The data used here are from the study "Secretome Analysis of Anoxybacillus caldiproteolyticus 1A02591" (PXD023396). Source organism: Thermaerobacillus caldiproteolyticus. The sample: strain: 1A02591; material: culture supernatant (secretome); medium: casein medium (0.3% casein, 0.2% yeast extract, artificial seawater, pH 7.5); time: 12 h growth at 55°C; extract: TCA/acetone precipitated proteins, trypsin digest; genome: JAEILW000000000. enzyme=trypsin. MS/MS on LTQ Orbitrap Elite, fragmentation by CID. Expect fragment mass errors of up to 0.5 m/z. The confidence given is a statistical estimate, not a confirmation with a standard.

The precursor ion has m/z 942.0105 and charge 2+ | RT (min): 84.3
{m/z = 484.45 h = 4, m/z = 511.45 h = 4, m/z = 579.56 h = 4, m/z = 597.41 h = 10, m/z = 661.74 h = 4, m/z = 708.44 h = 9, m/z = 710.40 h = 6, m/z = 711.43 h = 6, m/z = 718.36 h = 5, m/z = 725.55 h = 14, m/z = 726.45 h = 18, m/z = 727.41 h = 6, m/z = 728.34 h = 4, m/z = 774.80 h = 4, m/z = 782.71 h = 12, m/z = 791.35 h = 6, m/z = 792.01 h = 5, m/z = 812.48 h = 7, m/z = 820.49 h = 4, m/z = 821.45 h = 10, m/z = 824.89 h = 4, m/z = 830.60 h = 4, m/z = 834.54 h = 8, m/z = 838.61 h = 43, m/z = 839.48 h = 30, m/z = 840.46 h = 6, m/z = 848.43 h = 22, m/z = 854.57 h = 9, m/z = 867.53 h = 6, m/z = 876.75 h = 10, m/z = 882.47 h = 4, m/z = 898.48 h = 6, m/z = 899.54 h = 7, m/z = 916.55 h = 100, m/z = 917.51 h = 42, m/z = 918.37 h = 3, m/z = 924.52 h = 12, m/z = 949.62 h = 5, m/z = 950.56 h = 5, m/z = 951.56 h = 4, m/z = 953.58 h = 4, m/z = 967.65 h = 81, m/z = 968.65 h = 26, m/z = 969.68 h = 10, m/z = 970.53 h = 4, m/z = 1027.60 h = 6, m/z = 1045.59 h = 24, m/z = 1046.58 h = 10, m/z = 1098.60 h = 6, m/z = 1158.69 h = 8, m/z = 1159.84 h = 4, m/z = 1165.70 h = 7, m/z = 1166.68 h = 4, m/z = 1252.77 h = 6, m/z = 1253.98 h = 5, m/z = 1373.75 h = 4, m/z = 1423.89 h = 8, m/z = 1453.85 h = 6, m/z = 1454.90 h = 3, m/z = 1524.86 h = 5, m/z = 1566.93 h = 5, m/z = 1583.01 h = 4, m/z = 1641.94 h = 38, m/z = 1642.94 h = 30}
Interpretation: LKPGDTIIEPTSGNTGIGL
Probability: 99%
Not ruled out: none found
Modified residues: none
Calculated mass: 1882.0048 Da
Error: +0.9 ppm
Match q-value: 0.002
Source protein: Cysteine synthase (HNR31_003544, A0A7W0BZF2)
Neutral mass: 1882.006 Da
Peptide ends: one end was not made by the enzyme
Order not fixed by the main ion series: L1-K2, P3-D5, T6-I7, P10-T11, G13-N14, G16-L19
Peak labels:
{m/z = 484.45 h = 4 annotation = unassigned, m/z = 511.45 h = 4 annotation = b5, m/z = 579.56 h = 4 annotation = unassigned, m/z = 597.41 h = 10 annotation = unassigned, m/z = 661.74 h = 4 annotation = unassigned, m/z = 708.44 h = 9 annotation = b7-NH3, m/z = 710.40 h = 6 annotation = unassigned, m/z = 711.43 h = 6 annotation = unassigned, m/z = 718.36 h = 5 annotation = y8, m/z = 725.55 h = 14 annotation = b7, m/z = 726.45 h = 18 annotation = unassigned, m/z = 727.41 h = 6 annotation = unassigned, m/z = 728.34 h = 4 annotation = unassigned, m/z = 774.80 h = 4 annotation = unassigned, m/z = 782.71 h = 12 annotation = unassigned, m/z = 791.35 h = 6 annotation = unassigned, m/z = 792.01 h = 5 annotation = unassigned, m/z = 812.48 h = 7 annotation = unassigned, m/z = 820.49 h = 4 annotation = b8-H2O, m/z = 821.45 h = 10 annotation = b8-NH3, m/z = 824.89 h = 4 annotation = unassigned, m/z = 830.60 h = 4 annotation = unassigned, m/z = 834.54 h = 8 annotation = unassigned, m/z = 838.61 h = 43 annotation = b8, m/z = 839.48 h = 30 annotation = b8 iso1, m/z = 840.46 h = 6 annotation = unassigned, m/z = 848.43 h = 22 annotation = unassigned, m/z = 854.57 h = 9 annotation = unassigned, m/z = 867.53 h = 6 annotation = unassigned, m/z = 876.75 h = 10 annotation = b18++ or y18-H2O++, m/z = 882.47 h = 4 annotation = unassigned, m/z = 898.48 h = 6 annotation = y10-H2O, m/z = 899.54 h = 7 annotation = y10-NH3, m/z = 916.55 h = 100 annotation = y10, m/z = 917.51 h = 42 annotation = y10 iso1, m/z = 918.37 h = 3 annotation = unassigned, m/z = 924.52 h = 12 annotation = unassigned, m/z = 949.62 h = 5 annotation = b9-H2O, m/z = 950.56 h = 5 annotation = b9-NH3, m/z = 951.56 h = 4 annotation = b9-NH3 iso1, m/z = 953.58 h = 4 annotation = unassigned, m/z = 967.65 h = 81 annotation = b9, m/z = 968.65 h = 26 annotation = b9 iso1, m/z = 969.68 h = 10 annotation = unassigned, m/z = 970.53 h = 4 annotation = unassigned, m/z = 1027.60 h = 6 annotation = y11-H2O, m/z = 1045.59 h = 24 annotation = y11, m/z = 1046.58 h = 10 annotation = y11 iso1, m/z = 1098.60 h = 6 annotation = unassigned, m/z = 1158.69 h = 8 annotation = y12, m/z = 1159.84 h = 4 annotation = y12 iso1, m/z = 1165.70 h = 7 annotation = b11, m/z = 1166.68 h = 4 annotation = b11 iso1, m/z = 1252.77 h = 6 annotation = b12, m/z = 1253.98 h = 5 annotation = unassigned, m/z = 1373.75 h = 4 annotation = unassigned, m/z = 1423.89 h = 8 annotation = b14, m/z = 1453.85 h = 6 annotation = unassigned, m/z = 1454.90 h = 3 annotation = unassigned, m/z = 1524.86 h = 5 annotation = b15, m/z = 1566.93 h = 5 annotation = unassigned, m/z = 1583.01 h = 4 annotation = unassigned, m/z = 1641.94 h = 38 annotation = y17, m/z = 1642.94 h = 30 annotation = y17 iso1}